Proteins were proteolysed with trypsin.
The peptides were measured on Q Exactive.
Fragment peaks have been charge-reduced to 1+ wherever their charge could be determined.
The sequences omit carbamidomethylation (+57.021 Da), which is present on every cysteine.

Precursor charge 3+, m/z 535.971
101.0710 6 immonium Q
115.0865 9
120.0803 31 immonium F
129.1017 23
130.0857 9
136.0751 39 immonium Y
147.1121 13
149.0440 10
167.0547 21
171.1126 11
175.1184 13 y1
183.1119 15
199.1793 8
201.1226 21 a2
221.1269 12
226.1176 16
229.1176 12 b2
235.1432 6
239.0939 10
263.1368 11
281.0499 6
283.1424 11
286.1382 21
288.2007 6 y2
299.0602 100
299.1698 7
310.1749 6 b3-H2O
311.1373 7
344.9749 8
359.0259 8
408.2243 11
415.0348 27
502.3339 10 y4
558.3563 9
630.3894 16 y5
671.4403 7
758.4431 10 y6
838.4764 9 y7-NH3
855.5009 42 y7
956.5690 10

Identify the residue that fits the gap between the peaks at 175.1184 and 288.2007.
Between the peaks lies a gap of 113.0823, matching leucine or isoleucine (L/I), for which the residue mass is 113.0841.

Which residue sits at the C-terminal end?
Arginine, R.

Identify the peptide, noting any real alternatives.
EVVYFLPQQTIIR
Confidence in the match: 0.99
Not ruled out: -

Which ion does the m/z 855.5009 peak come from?
m/z 855.5009 is due to y7, that is, the last 7 residues (PQQTIIR), charge 1+.